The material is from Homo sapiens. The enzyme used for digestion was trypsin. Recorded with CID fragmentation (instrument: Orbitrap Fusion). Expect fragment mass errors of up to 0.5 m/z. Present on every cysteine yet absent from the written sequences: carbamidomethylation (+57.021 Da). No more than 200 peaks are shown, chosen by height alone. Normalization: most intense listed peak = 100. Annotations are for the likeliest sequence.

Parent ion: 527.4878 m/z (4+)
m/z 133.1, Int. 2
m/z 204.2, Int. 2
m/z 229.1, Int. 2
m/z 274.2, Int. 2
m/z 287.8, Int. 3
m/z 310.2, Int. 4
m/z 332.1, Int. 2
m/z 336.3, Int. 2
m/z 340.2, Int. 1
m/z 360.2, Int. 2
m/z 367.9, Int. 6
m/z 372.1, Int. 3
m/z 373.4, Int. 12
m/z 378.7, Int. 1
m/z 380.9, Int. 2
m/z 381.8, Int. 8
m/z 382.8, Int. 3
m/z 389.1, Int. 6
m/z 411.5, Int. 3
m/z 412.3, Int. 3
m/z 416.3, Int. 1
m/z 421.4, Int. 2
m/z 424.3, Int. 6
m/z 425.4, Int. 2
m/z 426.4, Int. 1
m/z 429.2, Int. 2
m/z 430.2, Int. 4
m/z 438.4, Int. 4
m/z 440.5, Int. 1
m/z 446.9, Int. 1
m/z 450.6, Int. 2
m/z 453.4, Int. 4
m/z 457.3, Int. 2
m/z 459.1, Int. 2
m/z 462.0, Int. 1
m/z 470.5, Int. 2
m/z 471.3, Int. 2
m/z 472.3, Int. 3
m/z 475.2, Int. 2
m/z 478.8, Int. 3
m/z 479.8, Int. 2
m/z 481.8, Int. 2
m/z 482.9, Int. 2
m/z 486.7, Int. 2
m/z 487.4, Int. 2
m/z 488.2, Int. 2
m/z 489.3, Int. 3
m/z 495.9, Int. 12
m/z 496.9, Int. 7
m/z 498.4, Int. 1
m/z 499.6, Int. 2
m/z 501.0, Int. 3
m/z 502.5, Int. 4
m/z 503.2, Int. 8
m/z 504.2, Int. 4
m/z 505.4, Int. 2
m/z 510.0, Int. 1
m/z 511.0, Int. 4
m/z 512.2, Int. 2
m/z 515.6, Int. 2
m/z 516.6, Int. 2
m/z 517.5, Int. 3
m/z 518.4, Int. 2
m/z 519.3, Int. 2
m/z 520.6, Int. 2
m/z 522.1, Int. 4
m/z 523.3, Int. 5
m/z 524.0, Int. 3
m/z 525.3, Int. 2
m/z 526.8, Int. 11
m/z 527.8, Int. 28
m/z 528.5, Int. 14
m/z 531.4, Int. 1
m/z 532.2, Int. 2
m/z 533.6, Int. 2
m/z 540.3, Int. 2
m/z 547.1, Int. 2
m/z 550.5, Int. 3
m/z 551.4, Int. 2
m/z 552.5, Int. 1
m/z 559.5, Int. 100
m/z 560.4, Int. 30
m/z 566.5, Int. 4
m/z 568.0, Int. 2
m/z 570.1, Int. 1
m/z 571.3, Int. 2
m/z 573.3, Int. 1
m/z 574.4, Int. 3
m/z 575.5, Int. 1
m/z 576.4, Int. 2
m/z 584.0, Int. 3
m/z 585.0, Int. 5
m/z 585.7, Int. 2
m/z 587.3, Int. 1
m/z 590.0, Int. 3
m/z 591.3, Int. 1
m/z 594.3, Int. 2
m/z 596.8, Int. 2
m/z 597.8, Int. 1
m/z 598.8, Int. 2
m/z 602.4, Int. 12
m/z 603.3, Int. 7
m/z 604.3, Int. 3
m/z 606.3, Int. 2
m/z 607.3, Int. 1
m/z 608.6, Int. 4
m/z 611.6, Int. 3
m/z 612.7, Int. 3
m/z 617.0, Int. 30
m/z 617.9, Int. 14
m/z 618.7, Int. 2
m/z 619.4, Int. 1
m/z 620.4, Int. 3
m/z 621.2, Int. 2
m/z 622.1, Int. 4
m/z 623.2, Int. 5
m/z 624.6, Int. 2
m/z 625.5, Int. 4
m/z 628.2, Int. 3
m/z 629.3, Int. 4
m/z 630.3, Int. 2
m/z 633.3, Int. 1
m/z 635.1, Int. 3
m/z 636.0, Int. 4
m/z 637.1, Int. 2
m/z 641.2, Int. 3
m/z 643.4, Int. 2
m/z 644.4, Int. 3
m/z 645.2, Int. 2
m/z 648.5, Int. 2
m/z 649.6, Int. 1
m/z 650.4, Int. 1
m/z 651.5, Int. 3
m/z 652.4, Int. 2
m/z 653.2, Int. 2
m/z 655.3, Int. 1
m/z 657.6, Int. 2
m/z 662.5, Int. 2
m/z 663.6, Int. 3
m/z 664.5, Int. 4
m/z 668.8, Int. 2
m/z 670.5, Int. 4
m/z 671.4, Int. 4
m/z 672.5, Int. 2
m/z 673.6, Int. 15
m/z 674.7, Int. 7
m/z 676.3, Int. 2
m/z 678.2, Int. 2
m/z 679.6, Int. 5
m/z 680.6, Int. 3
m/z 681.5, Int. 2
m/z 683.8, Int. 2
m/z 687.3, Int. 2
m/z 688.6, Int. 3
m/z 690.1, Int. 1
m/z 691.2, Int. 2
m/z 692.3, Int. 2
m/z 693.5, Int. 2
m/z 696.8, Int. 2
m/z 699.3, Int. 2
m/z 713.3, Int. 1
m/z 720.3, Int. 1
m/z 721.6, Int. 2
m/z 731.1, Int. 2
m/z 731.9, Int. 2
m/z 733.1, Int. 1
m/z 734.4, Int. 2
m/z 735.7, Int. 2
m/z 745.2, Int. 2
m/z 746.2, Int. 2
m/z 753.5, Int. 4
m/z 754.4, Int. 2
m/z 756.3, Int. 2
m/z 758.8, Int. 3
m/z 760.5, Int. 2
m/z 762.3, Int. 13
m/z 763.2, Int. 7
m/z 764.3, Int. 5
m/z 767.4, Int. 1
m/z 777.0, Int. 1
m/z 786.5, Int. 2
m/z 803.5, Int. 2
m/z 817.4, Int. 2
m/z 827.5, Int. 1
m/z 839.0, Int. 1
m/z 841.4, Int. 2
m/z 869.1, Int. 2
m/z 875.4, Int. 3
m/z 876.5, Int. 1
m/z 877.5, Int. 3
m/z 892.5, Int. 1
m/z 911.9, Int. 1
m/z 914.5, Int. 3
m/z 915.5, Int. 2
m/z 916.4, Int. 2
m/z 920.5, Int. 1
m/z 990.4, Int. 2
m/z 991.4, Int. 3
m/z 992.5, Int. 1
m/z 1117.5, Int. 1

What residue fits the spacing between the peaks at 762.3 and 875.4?
A difference of 113.1 is observed; it matches leucine or isoleucine (L/I), residue mass 113.1.

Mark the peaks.
430.2 = y4 | 559.5 = y10^2 | 373.4 = y10^3 | 617.0 = y11^2 | 673.6 = y12^2 | 503.2 = b4 | 602.4 = b5 | 762.3 = b6 | 381.8 = b6^2 | 875.4 = b7 | 990.4 = b8 | 495.9 = b8^2 | 763.2 = b6 iso1 | 876.5 = b7 iso1

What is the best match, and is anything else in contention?
  AYHMVCLDPDM[+15.9949]EKAPEGK, probability 0.99